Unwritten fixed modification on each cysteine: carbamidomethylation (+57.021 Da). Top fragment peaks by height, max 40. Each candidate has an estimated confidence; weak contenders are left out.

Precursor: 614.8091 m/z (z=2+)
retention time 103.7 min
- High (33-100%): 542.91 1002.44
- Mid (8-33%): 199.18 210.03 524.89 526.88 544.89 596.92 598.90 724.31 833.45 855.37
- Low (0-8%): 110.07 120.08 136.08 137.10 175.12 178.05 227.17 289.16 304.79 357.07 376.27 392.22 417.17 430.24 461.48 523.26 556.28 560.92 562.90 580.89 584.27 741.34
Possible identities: {"LIFNW[Dioxidation]AYNR": "90%"}
Chemical formula: C58H81N15O15; Error: -0.0 ppm; Share of listed intensity explained: 44%; Protein's organism: Chlamydomonas reinhardtii; Precursor neutral mass: 1227.604 Da; Residues whose order the peaks leave open: A6-Y7
Fragment annotation:
175.12 → y1
289.16 → y2
523.26 → y4
741.34 → y5
855.37 → y6
1002.44 → y7
227.17 → b2
724.31 → y5-NH3
199.18 → a2
120.08 → imm F
136.08 → imm Y

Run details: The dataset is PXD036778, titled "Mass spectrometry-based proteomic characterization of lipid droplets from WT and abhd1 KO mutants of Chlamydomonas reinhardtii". Species of origin: Chlamydomonas reinhardtii. The sample: material: isolated lipid droplets; treatment: nitrogen starvation; genotype: abhd1-2 knockout. Protease used: trypsin. MS used: Q Exactive HF.